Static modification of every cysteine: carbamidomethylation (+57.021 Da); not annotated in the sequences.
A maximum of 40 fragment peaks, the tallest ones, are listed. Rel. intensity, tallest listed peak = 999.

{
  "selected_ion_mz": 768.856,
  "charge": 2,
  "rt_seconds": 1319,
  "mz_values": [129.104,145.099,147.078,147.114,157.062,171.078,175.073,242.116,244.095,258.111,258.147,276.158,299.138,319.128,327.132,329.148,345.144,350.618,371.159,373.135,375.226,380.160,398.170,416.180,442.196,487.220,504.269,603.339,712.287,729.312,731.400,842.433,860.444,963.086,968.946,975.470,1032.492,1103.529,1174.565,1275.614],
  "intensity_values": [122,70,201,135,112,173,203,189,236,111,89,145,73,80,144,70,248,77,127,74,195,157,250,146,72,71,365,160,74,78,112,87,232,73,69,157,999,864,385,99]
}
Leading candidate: SSSTAAGDEQVEVEK
Estimated confidence: firm
Modified residues: none
Molecular formula: C61H101N17O29
Calculated mass: 1535.6951 Da
Backbone bonds with an ion: 13 of 14
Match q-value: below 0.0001
Taxon: Trichoplusia ni
Observed mass: 1535.697 Da
What each peak is: 129.104 [y1-H2O] | 147.078 [a2] | 147.114 [y1] | 157.062 [b2-H2O] | 175.073 [b2] | 244.095 [b3-H2O] | 258.111 [internal EQ] | 258.147 [y2-H2O] | 276.158 [y2] | 345.144 [b4-H2O] | 373.135 [internal DEQ] | 375.226 [y3] | 416.180 [b5-H2O] | 487.220 [b6-H2O] | 504.269 [y4] | 603.339 [y5] | 731.400 [y6] | 842.433 [y7-H2O] | 860.444 [y7] | 975.470 [y8] | 1032.492 [y9] | 1103.529 [y10] | 1174.565 [y11] | 1275.614 [y12]

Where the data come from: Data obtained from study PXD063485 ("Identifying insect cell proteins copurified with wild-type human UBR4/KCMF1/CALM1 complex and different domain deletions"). Sampled organism(s): Trichoplusia ni. The sample: strain: High Five cells; material: purified recombinant human UBR4/KCMF1/CALM1 complex with copurified insect proteins; extract: HisTrap affinity and size-exclusion purification. The peptides come from proteins digested with trypsin. Instrument: Orbitrap Exploris 480 (fragmentation by HCD).